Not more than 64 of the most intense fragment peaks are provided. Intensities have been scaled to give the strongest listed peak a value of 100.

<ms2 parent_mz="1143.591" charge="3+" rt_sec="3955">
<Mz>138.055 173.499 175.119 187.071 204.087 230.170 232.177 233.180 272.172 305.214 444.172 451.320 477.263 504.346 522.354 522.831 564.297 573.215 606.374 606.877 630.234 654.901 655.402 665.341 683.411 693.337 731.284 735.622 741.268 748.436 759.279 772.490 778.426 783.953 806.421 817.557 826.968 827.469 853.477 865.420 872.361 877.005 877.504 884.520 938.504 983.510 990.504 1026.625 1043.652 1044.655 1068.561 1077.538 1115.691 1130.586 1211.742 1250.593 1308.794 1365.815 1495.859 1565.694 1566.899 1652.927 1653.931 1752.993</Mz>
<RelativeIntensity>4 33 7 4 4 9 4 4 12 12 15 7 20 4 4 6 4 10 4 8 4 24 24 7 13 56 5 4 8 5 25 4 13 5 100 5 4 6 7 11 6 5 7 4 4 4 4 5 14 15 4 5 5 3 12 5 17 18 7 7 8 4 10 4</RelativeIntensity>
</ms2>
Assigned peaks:
m/z 175.119: y1 +R
m/z 272.172: y2 +P
m/z 817.557: y4 +LK(tmtpro)
m/z 1043.652: y6 +PE
m/z 1211.742: y8 +PA
m/z 606.374: y8^2
m/z 1308.794: y9 +P
m/z 654.901: y9^2
m/z 1365.815: y10 +G
m/z 683.411: y10^2
m/z 1652.927: y13 +SAE
m/z 826.968: y13^2
m/z 477.263: b2 +(tmtpro)-GD
m/z 564.297: b3 +S
m/z 693.337: b4 +E
m/z 806.421: b5 +I
m/z 990.504: b7 +PS
m/z 1077.538: b8 +S
m/z 1026.625: y6-NH3
m/z 665.341: a4
m/z 778.426: a5
m/z 187.071: internal EG
m/z 444.172: internal PSSGD
m/z 573.215: internal PSSGDE
m/z 772.490: internal PELK(tmtpro)
m/z 305.214: intact tag
m/z 655.402: y9^2 iso1
m/z 827.469: y13^2 iso1
m/z 1044.655: y6 iso1
Leading candidate: (tmtpro)-GDSEIPSSGDEGEIVSAEGPPAPELK(tmtpro)PR, probability 0.99
Mods: a TMTpro tag on the N-terminus and a TMTpro tag on K26
Calculated mass: 3427.7604 Da
Matched intensity: 65%
Backbone bonds with an ion: 14 of 27

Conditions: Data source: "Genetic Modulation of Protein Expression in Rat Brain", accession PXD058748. Derived from Rattus norvegicus. Recorded for this sample: material: whole brain. Digestion of the proteins employed trypsin. For these measurements the instrument was Orbitrap Fusion and fragmentation was done by HCD.